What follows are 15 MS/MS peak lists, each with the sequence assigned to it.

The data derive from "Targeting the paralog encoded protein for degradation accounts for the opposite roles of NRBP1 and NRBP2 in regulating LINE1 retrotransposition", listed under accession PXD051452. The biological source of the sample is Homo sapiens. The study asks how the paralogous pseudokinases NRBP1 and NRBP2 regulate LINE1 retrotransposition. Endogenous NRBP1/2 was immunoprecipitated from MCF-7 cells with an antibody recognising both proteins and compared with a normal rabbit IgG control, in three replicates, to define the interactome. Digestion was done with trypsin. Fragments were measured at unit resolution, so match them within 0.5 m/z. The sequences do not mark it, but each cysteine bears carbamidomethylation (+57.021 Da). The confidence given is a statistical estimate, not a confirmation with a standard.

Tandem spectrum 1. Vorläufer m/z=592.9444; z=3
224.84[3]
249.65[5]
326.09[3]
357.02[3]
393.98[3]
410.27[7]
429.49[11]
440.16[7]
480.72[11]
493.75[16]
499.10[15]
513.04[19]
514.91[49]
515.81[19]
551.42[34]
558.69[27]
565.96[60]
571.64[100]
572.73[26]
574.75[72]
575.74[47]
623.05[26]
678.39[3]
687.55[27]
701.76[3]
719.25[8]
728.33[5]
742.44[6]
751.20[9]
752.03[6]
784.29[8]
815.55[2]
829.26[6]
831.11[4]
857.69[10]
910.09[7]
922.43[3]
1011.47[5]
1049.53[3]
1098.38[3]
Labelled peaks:
* 728.33 = y6
* 429.49 = y7²⁺ +E
* 493.75 = y8²⁺ +E
* 558.69 = y9²⁺ +E
* 623.05 = y10²⁺ +E
* 751.20 = y12²⁺ +KK
* 815.55 = y13²⁺ +E
* 1049.53 = b8
* 410.27 = y3-H2O
* 1098.38 = y9-NH3
Best candidate: M[+15.9949]EKKEEEENGERPR
P(correct): 99%
Bond coverage: 7 of 13; Source protein: PHD finger protein 14 (PHF14, O94880); Protein's organism: Homo sapiens

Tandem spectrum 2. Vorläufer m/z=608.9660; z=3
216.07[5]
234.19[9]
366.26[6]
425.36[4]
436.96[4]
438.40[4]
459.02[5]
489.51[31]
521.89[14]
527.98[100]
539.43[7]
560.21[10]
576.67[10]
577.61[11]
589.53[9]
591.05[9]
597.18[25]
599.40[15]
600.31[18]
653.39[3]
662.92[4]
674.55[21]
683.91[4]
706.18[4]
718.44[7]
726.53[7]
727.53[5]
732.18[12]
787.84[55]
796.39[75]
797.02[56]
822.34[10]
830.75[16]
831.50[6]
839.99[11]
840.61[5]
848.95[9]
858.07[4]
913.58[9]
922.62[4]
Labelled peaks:
* 796.39 = y17²⁺
* 831.50 = y18²⁺ +A
* 589.53 = b13²⁺
* 560.21 = y5-NH3
Best candidate: YASARGGGTSPTAASSLDR
P(correct): 90%
Bond coverage: 3 of 18; Source protein: Zinc finger protein GLI1 (GLI1, P08151); Protein's organism: Homo sapiens

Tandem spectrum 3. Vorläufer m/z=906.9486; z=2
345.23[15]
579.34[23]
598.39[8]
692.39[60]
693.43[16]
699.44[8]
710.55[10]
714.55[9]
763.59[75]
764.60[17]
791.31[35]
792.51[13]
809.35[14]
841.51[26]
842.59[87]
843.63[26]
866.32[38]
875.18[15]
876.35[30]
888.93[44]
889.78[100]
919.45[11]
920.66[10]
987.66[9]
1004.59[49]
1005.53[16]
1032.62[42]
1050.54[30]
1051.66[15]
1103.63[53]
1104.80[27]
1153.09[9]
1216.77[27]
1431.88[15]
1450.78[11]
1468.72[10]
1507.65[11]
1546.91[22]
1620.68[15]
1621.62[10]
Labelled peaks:
* 345.23 = y3 +GLR
* 692.39 = y6 +M[+15.9949]EA
* 876.35 = y8 +IA
* 1004.59 = y9 +Q
* 1103.63 = y10 +V
* 1216.77 = y11 +I
* 1431.88 = y13 +SQ
* 1546.91 = y14 +D
* 842.59 = y15²⁺ +H
* 710.55 = b6
* 809.35 = b7 +V
* 1050.54 = b9 +QI
* 699.44 = b12²⁺ +AM[+15.9949]E
* 1468.72 = b13 +A
* 579.34 = b5-H2O
* 791.31 = b7-H2O
* 919.45 = b8-H2O
* 1032.62 = b9-H2O
* 1450.78 = b13-H2O
* 1507.65 = b14-H2O
* 763.59 = b14²⁺ or y7
* 693.43 = y6 iso1
* 792.51 = b7-H2O iso1
* 1005.53 = y9 iso1
* 1051.66 = b9 iso1
* 1104.80 = y10 iso1
Best candidate: EHDSQIVQIAM[+15.9949]EAGLR
P(correct): 99%
Bond coverage: 11 of 15; Source protein: Roquin-1 (RC3H1, Q5TC82); Protein's organism: Homo sapiens

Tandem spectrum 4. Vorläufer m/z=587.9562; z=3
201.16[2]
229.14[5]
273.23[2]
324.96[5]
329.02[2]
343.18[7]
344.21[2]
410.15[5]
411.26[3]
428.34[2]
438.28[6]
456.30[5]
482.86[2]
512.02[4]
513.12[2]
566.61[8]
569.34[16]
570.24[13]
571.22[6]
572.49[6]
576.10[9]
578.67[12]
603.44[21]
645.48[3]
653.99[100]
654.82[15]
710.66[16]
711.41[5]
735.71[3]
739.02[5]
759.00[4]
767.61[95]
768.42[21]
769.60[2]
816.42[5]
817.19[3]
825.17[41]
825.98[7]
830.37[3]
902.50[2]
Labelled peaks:
* 653.99 = y11²⁺
* 710.66 = y12²⁺ +I
* 739.02 = y13²⁺ +G
* 767.61 = y14²⁺ +G
* 825.17 = y15²⁺ +D
* 229.14 = b2 +ID
* 343.18 = b4 +GG
* 273.23 = y2-NH3
* 201.16 = a2
* 603.44 = y5 or y10²⁺
Best candidate: IDGGITGNM[+15.9949]RQEAIDR
P(correct): 90%
Bond coverage: 5 of 15; Source protein: Chromodomain-helicase-DNA-binding protein 4 (CHD4, Q14839); Protein's organism: Homo sapiens

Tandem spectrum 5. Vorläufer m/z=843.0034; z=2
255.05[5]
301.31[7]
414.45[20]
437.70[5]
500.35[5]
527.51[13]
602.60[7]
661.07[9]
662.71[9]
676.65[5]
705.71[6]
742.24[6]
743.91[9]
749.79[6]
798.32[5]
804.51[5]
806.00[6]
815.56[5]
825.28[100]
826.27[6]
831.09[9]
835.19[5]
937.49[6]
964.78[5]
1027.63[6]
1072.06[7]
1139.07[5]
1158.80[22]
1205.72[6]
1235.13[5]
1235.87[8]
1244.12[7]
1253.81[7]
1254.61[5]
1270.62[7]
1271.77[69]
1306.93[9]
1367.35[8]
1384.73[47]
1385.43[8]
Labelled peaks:
* 301.31 = y3 +PGK
* 414.45 = y4 +L
* 527.51 = y5 +I
* 1235.87 = y12
* 1306.93 = y13 +A
* 1158.80 = b11
* 1271.77 = b12 +I
* 1384.73 = b13 +L
* 1253.81 = b12-H2O
Best candidate: NTYAGLQLVVVILPGK
P(correct): 90%
Bond coverage: 5 of 15; Source protein: Protein argonaute-2 (AGO2, Q9UKV8); Protein's organism: Homo sapiens

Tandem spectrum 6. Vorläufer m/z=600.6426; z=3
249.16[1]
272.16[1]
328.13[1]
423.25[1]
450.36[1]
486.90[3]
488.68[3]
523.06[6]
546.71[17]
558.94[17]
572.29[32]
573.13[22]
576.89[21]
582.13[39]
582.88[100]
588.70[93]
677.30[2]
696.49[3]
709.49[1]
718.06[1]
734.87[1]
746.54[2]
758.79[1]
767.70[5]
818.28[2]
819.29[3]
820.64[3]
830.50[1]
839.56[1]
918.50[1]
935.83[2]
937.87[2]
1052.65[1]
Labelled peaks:
* 696.49 = b6
* 767.70 = b7 +A
* 677.30 = b13²⁺
Best candidate: QPPLM[+15.9949]LALGQASECLR
P(correct): 90%
Bond coverage: 3 of 15; Source protein: Ran-binding protein 10 (RANBP10, Q6VN20); Protein's organism: Homo sapiens

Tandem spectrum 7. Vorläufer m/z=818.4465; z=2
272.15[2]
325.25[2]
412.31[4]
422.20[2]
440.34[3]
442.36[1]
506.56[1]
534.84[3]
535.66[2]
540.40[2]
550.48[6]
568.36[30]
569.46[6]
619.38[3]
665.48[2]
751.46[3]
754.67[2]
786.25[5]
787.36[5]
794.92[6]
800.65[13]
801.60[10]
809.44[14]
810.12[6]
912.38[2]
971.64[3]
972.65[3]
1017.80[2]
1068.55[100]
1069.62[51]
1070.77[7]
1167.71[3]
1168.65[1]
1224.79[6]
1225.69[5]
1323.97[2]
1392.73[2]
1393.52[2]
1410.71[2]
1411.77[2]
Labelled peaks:
* 272.15 = y2 +PR
* 619.38 = y5 +PSY
* 971.64 = y9
* 1068.55 = y10 +P
* 534.84 = y10²⁺
* 1167.71 = y11 +V
* 1224.79 = y12 +G
* 1410.71 = y14 +SV
* 412.31 = b4
* 568.36 = b6 +GV
* 665.48 = b7 +P
* 1392.73 = y14-H2O
* 550.48 = b6-H2O
* 540.40 = a6
* 809.44 = precursor-H2O²⁺
* 569.46 = b6 iso1
* 1069.62 = y10 iso1
* 1168.65 = y11 iso1
* 1225.69 = y12 iso1
* 1411.77 = y14 iso1
Best candidate: KPSVGVPPPASPSYPR
P(correct): 99%
Bond coverage: 7 of 15; Source protein: NHS-like protein 3 (NHSL3, Q9P206); Protein's organism: Homo sapiens

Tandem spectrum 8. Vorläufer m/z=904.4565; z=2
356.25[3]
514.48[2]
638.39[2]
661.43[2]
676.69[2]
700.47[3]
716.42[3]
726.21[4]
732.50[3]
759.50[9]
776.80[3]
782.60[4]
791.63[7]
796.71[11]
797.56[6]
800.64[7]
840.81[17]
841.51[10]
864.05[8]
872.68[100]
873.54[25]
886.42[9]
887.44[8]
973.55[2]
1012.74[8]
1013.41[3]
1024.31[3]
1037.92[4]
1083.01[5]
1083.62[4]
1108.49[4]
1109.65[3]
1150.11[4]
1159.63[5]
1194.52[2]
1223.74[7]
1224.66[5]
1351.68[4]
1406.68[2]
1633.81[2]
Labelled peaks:
* 796.71 = y6
* 1108.49 = y9 +AQI
* 1223.74 = y10 +D
* 1351.68 = y11 +K
* 676.69 = y11²⁺
* 791.63 = y13²⁺ +TE
* 700.47 = b6
* 1012.74 = b9 +AQI
* 1083.62 = b10 +A
* 1633.81 = b14
* 782.60 = y13-H2O²⁺
* 797.56 = y6 iso1
* 1109.65 = y9 iso1
* 1224.66 = y10 iso1
Best candidate: LLTEKDAQIAM[+15.9949]M[+15.9949]QQR
P(correct): 90%
Bond coverage: 7 of 14; Source protein: Nuclear mitotic apparatus protein 1 (NUMA1, Q14980); Protein's organism: Homo sapiens

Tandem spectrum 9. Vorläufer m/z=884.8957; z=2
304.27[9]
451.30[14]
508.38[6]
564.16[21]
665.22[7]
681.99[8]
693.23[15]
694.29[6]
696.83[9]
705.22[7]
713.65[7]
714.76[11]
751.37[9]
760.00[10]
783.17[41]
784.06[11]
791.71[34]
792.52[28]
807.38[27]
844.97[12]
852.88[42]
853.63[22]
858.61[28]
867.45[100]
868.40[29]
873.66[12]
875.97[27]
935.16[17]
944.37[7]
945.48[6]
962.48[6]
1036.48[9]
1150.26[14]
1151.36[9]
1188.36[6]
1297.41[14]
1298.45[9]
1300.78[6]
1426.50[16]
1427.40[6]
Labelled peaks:
* 304.27 = y2 +ER
* 451.30 = y3 +M[+15.9949]
* 564.16 = y4 +L
* 693.23 = y5 +E
* 807.38 = y6 +N
* 935.16 = y7 +Q
* 1036.48 = y8 +T
* 1150.26 = y9 +N
* 1297.41 = y10 +M[+15.9949]
* 1426.50 = y11 +E
* 713.65 = y11²⁺
* 791.71 = y13²⁺ +GV
* 962.48 = b9
* 944.37 = b9-H2O
* 1188.36 = b11-NH3
* 875.97 = precursor-H2O²⁺
* 694.29 = y5 iso1
* 1151.36 = y9 iso1
* 1298.45 = y10 iso1
* 1427.40 = y11 iso1
Best candidate: SVGVEM[+15.9949]NTQNELM[+15.9949]ER
P(correct): 99%
Bond coverage: 11 of 14; Source protein: CDK5 regulatory subunit-associated protein 2 (CDK5RAP2, Q96SN8); Protein's organism: Homo sapiens

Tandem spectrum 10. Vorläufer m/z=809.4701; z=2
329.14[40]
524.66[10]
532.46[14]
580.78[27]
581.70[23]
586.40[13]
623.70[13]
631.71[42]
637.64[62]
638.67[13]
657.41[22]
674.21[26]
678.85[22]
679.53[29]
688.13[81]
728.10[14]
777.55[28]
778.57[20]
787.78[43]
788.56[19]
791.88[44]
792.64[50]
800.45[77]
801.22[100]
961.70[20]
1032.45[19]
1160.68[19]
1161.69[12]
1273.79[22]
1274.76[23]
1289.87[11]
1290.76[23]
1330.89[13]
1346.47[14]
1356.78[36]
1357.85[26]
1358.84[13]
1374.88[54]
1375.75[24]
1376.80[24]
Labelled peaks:
* 961.70 = y9
* 1289.87 = y12 +KEA
* 329.14 = b3 +RGD
* 586.40 = b5 +KE
* 657.41 = b6 +A
* 1160.68 = b11
* 1273.79 = b12 +L
* 637.64 = b12²⁺
* 1374.88 = b13 +T
* 688.13 = b13²⁺
* 1356.78 = b13-H2O
* 800.45 = precursor-H2O²⁺
* 1375.75 = b13 iso1
Best candidate: RGDKEAPPPVLLTPK
P(correct): 99%
Bond coverage: 6 of 14; Source protein: Protein PRRC2A (PRRC2A, P48634); Protein's organism: Homo sapiens

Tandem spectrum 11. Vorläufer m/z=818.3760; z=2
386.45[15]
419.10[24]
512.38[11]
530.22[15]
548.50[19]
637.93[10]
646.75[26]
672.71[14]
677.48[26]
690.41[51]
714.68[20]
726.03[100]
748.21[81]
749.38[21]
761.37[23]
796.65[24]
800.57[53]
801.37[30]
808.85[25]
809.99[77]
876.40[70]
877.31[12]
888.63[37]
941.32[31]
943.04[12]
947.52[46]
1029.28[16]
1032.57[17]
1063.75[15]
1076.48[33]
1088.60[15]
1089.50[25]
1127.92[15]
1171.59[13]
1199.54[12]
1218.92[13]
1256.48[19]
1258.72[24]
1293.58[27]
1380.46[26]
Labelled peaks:
* 419.10 = y5
* 548.50 = y6 +E
* 677.48 = y7 +E
* 748.21 = y8 +A
* 876.40 = y9 +K
* 947.52 = y10 +A
* 1076.48 = y11 +E
* 646.75 = y13²⁺ +SE
* 690.41 = y14²⁺ +S
* 726.03 = y15²⁺ +A
* 761.37 = y16²⁺ +A
* 888.63 = b9
* 1088.60 = b11 +AE
* 637.93 = y13-H2O²⁺
* 941.32 = b10-H2O
* 1199.54 = b12-H2O
* 749.38 = y8 iso1
* 877.31 = y9 iso1
Best candidate: NAASSEEAKAEETGGGK
P(correct): 99%
Bond coverage: 11 of 16; Source protein: Homeobox protein cut-like 1 (CUX1, P39880); Protein's organism: Homo sapiens

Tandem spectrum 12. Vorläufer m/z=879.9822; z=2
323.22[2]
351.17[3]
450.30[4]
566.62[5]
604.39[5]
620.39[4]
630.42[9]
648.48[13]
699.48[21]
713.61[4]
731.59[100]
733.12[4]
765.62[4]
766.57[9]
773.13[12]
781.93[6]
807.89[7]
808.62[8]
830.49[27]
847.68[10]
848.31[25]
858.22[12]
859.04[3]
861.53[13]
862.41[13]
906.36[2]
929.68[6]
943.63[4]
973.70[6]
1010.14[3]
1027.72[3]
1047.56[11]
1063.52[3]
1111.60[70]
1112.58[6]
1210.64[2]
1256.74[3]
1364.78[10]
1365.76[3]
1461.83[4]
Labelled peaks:
* 830.49 = y8
* 943.63 = y9 +I
* 1111.60 = y11 +PA
* 1210.64 = y12 +V
* 1364.78 = y14 +PG
* 1461.83 = y15 +P
* 731.59 = y15²⁺
* 781.93 = y16²⁺ +T
* 648.48 = b7
* 929.68 = b10 +PAI
* 773.13 = y16-H2O²⁺
* 630.42 = b7-H2O
* 620.39 = a7
* 1112.58 = y11 iso1
* 1365.76 = y14 iso1
Best candidate: VPTPPGVPAIPGSVAM[+15.9949]PR
P(correct): 90%
Bond coverage: 7 of 17; Source protein: Paired box protein Pax-9 (PAX9, P55771); Protein's organism: Homo sapiens

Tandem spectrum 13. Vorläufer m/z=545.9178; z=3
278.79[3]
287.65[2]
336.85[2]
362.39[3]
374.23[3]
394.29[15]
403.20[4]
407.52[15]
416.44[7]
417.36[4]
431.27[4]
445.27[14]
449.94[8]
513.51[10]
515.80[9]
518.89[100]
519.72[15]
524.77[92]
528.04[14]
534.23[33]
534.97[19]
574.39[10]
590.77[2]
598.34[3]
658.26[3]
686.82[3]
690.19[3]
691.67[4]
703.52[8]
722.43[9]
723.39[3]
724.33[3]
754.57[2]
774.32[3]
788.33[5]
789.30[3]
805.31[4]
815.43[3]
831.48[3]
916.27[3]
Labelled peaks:
* 374.23 = y3 +AKR
* 445.27 = y4 +A
* 574.39 = y5 +E
* 703.52 = y6 +E
* 831.48 = y7 +Q
* 416.44 = y7²⁺
* 754.57 = y12²⁺
* 690.19 = b5
* 805.31 = b6 +D
* 403.20 = b6²⁺
* 394.29 = b6-H2O²⁺
* 722.43 = b12-H2O²⁺
* 407.52 = y7-H2O²⁺ or y7-NH3²⁺
Best candidate: QM[+15.9949]REEDQEEAAKR
P(correct): 99%
Bond coverage: 7 of 12; Source protein: Ribosome biogenesis regulatory protein homolog (RRS1, Q15050); Protein's organism: Homo sapiens

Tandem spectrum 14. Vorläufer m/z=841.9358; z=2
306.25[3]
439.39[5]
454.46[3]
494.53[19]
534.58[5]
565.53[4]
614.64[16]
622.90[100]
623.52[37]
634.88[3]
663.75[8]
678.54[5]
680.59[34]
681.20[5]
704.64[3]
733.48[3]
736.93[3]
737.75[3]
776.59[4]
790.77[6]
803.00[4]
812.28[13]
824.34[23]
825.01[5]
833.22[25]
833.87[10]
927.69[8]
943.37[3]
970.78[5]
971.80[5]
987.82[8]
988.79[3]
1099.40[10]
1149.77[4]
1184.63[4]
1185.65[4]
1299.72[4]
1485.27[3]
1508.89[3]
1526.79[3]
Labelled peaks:
* 534.58 = y4
* 663.75 = y5 +E
* 987.82 = y8 +PAR
* 494.53 = y8²⁺
* 622.90 = y10²⁺ +KE
* 680.59 = y11²⁺ +D
* 439.39 = b4
* 1149.77 = b10
* 1508.89 = b13 +CAQ
* 970.78 = y8-NH3
* 678.54 = b6-H2O
* 833.22 = precursor-H2O²⁺
* 988.79 = y8 iso1
Best candidate: LPLDKEPARECAQR
P(correct): 99%
Bond coverage: 6 of 13; Source protein: Plectin (PLEC, Q15149); Protein's organism: Homo sapiens

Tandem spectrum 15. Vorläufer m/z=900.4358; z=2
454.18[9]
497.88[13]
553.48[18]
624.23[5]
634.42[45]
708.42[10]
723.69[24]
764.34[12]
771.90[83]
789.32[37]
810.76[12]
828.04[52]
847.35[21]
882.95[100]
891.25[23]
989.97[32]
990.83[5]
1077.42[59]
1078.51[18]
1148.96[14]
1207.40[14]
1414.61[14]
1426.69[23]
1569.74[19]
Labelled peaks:
* 789.32 = y8
* 1077.42 = y12
* 1414.61 = y15 +EHA
* 771.90 = y16²⁺ +K
* 723.69 = b6
* 1426.69 = b14
* 634.42 = b5-H2O
* 624.23 = a5
* 891.25 = precursor-H2O²⁺
* 1078.51 = y12 iso1
Best candidate: KEKEHASGSGAQSEAAGR
P(correct): 90%
Bond coverage: 5 of 17; Source protein: Nuclear mitotic apparatus protein 1 (NUMA1, Q14980); Protein's organism: Homo sapiens